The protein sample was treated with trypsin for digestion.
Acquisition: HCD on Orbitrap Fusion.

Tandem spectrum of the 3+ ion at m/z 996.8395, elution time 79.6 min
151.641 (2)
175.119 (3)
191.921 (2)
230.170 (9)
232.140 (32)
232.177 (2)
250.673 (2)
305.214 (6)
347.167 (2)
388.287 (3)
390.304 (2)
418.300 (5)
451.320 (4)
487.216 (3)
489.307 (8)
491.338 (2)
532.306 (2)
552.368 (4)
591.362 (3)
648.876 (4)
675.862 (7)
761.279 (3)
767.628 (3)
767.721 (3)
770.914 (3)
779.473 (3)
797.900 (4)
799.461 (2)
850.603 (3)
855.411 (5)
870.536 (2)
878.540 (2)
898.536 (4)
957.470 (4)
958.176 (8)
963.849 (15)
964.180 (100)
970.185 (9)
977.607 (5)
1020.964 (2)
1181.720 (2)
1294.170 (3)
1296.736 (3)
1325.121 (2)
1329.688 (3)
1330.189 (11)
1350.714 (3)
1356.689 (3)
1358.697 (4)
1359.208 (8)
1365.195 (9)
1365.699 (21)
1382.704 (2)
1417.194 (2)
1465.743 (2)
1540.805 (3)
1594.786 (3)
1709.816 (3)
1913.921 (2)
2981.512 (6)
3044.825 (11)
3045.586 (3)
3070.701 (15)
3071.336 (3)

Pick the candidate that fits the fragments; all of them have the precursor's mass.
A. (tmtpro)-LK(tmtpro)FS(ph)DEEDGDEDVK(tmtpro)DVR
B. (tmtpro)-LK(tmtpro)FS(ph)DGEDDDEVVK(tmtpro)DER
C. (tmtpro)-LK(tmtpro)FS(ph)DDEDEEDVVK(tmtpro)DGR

C, i.e. (tmtpro)-LK(tmtpro)FS(ph)DDEDEEDVVK(tmtpro)DGR. b and y ions with a match: 5 for A, 6 for B and 16 for C.

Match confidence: very high, 99%
Assigned peaks: y1 at 175.119; y2 at 232.140; whole tag at 305.214; y3 at 347.167; a1 at 390.304; b1 at 418.300; y6 2+ at 489.307; b5-H3PO4 2+ at 591.362; b6-H3PO4 2+ at 648.876; y9 2+ at 675.862; b8-H3PO4 2+ at 770.914; y4 at 779.473; y11 2+ at 797.900; b2 at 850.603; y12 2+ at 855.411; y5 at 878.540; b11-H3PO4 2+ at 957.470; precursor-H3PO4 3+ at 964.180; y6 at 977.607; y15-H3PO4 2+ at 1020.964; b5-H3PO4 at 1181.720; b6-H3PO4 at 1296.736; b15-H3PO4 2+ at 1330.189; y9 at 1350.714; y10 at 1465.743; b8-H3PO4 at 1540.805; y11 at 1594.786; y12 at 1709.816; b11-H3PO4 at 1913.921